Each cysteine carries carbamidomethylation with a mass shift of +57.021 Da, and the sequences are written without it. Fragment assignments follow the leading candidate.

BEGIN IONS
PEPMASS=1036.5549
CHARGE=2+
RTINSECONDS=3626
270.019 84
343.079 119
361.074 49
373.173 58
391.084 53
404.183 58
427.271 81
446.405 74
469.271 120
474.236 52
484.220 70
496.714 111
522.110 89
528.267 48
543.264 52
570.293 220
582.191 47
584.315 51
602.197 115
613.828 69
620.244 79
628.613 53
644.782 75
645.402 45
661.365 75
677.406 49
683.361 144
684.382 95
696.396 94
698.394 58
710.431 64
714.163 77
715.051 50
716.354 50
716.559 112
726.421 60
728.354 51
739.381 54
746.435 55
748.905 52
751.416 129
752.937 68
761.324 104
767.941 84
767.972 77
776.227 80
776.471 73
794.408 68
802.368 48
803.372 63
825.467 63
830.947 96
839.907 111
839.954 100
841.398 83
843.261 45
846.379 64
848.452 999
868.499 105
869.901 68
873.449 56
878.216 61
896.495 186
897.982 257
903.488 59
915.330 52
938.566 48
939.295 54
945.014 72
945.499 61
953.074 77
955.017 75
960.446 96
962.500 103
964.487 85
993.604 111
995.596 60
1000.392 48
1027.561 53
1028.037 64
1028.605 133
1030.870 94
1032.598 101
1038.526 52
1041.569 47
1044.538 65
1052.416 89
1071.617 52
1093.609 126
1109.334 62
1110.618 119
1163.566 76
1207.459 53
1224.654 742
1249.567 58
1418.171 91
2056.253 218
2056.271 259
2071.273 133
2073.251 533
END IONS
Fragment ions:
* 751.416 = y6
* 848.452 = y7
* 962.500 = y8
* 698.394 = b6
* 868.499 = b8
* 1110.618 = b10
* 1224.654 = b11
* 661.365 = b12^2
* 839.954 = b15^2
* 1093.609 = b10-NH3
* 830.947 = b15-H2O^2
* 945.014 = b17-H2O^2
* 945.499 = b17-NH3^2
* 1027.561 = prec-H2O^2
* 1028.037 = prec-NH3^2
* 570.293 = internal PPLFD
Shortlist:
1. RLGIEEGIELNPPLFDLF [70%]
Observed mass: 2071.095 Da

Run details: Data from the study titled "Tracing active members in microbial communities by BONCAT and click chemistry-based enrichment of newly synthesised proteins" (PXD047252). Species listed for the study: Saccharomyces cerevisiae and Escherichia coli str. K-12 substr. W3110. Experimental condition: extract: newly synthesised protein eluate (amino acid-blocked streptavidin beads). Digestion: trypsin. Measurements were performed with Bruker Daltonics timsTOF series as the instrument.